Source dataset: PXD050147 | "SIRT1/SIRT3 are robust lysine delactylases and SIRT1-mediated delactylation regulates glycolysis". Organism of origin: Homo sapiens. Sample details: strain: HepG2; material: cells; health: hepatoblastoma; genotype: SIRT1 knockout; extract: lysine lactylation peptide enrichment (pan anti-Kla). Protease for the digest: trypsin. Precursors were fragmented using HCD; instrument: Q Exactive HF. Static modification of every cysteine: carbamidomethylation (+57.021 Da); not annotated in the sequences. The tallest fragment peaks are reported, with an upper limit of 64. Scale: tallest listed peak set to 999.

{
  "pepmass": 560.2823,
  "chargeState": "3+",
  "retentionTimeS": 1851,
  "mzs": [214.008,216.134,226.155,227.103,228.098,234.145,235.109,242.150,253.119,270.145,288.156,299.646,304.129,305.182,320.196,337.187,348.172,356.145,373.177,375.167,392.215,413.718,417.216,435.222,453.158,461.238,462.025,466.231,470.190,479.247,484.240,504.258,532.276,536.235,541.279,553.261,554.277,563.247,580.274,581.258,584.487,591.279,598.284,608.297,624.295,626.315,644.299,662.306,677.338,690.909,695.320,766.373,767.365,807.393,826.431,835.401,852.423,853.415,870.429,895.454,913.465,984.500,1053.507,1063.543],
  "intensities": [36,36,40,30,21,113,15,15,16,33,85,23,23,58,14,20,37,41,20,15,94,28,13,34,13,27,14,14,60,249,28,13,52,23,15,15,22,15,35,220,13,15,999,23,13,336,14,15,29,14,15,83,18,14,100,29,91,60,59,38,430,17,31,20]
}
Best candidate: KPEENPASK(+72.02)FSSASK
Chance of being right: 75%
Neutral mass: 1677.825 Da
Fragment matches:
- 234.145: y2 +SK
- 305.182: y3 +A
- 392.215: y4 +S
- 479.247: y5 +S
- 626.315: y6 +F
- 826.431: y7 +K(+72.02)
- 413.718: y7^2
- 913.465: y8 +S
- 984.500: y9 +A
- 541.279: y10^2 +P
- 226.155: b2 +KP
- 484.240: b4 +EE
- 598.284: b5 +N
- 299.646: b5^2
- 348.172: b6^2 +P
- 766.373: b7 +A
- 216.134: y2-18
- 288.156: y3-17
- 461.238: y5-18
- 895.454: y8-18
- 1063.543: y10-18
- 532.276: y10-18^2
- 767.365: y14-17^2
- 337.187: b3-18
- 466.231: b4-18
- 580.274: b5-18
- 581.258: b5-17
- 835.401: b8-18
- 554.277: prec-18^3
- 227.103: internal-PE
- 235.109: internal-FS
- 356.145: internal-PEE
- 417.216: internal-SK(+72.02)F-18
- 435.222: internal-SK(+72.02)F
- 470.190: internal-PEEN